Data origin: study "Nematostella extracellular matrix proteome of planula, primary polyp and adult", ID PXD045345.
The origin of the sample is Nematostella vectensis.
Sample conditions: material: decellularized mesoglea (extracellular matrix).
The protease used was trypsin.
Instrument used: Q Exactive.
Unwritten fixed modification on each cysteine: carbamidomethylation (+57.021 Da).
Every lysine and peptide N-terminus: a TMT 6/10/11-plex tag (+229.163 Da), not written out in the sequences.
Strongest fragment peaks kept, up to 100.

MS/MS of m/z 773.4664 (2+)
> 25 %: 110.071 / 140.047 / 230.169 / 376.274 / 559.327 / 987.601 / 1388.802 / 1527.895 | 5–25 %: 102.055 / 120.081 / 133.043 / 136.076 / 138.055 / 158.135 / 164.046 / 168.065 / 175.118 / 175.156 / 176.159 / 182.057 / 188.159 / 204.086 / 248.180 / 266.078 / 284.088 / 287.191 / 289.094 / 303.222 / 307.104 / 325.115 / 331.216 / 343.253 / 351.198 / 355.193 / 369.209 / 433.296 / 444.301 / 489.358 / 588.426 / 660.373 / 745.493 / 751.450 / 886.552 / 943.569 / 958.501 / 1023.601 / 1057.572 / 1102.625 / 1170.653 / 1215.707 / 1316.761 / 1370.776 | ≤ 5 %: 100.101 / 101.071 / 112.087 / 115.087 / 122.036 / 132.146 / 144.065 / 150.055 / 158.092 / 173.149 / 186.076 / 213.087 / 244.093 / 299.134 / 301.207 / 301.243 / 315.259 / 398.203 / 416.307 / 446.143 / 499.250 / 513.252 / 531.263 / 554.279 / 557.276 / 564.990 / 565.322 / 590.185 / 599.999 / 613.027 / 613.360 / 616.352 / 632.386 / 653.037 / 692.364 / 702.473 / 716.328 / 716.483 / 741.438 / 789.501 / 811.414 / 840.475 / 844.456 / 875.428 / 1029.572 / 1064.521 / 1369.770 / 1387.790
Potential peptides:
  TIDTPSNVLK (99%)
Calculated mass: 1544.9180 Da | Error: +0.2 ppm | Share of listed intensity explained: 42% | Backbone bonds with an ion: 9 of 9 | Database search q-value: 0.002 | Specificity: one end was not made by the enzyme | Stretches of unproven order: none
Peak identities: 376.274 = y1 | 489.358 = y2 | 588.426 = y3 | 702.473 = y4 | 789.501 = y5 | 886.552 = y6 | 987.601 = y7 | 1102.625 = y8 | 1215.707 = y9 | 331.216 = b1 | 444.301 = b2 | 559.327 = b3 | 660.373 = b4 | 844.456 = b6 | 958.501 = b7 | 1057.572 = b8 | 1170.653 = b9 | 303.222 = a1 | 416.307 = a2 | 1029.572 = a8 | 299.134 = int(PSN) | 398.203 = int(PSNV) | 230.169 = intact tag